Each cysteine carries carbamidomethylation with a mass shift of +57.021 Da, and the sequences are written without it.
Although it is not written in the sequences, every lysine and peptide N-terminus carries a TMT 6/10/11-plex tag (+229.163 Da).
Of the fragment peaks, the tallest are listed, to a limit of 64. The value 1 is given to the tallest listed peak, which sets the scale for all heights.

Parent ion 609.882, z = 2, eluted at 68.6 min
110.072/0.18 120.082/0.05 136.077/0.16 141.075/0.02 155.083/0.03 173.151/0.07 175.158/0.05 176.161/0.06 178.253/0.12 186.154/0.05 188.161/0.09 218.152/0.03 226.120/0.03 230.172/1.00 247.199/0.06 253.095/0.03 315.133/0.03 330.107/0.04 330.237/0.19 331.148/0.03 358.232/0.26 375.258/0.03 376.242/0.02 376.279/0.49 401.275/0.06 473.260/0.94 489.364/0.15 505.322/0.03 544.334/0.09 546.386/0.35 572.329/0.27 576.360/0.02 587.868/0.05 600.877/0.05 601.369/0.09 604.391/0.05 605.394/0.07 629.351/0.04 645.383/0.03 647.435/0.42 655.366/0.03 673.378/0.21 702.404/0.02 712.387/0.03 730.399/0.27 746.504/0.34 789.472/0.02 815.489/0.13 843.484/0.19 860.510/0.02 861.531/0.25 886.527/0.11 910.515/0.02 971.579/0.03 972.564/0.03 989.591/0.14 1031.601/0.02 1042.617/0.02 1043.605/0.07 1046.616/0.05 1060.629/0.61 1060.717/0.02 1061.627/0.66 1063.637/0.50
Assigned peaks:
- y1 +K, 376.28
- y2 +L, 489.36
- y3 +G, 546.39
- y4 +T, 647.44
- y5 +V, 746.50
- y6 +D, 861.53
- b1 +Q, 358.23
- b2 +D, 473.26
- b3 +V, 572.33
- b4 +T, 673.38
- b5 +G, 730.40
- b6 +L, 843.48
- b4-H2O, 655.37
- b5-H2O, 712.39
- a1, 330.24
- a3, 544.33
- a4, 645.38
- a5, 702.40
- a6, 815.49
- p-H2O++, 600.88
- p-NH3++, 601.37
- intact tag, 230.17
Interpretation: QDVTGLK
How sure: uncertain, 50%
Not ruled out: QDVTGIK, uncertain, 50%
Measured neutral mass: 1217.749 Da

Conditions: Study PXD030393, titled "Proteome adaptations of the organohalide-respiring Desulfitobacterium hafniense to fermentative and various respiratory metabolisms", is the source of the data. The sample originates from Desulfitobacterium hafniense DCB-2. Sample conditions: strain: DCB-2; material: cells; extract: OFF-Gel peptide fraction; fraction: 04. Cleavage enzyme: trypsin. Instrument used: Orbitrap Fusion Lumos. Fragmentation used: HCD.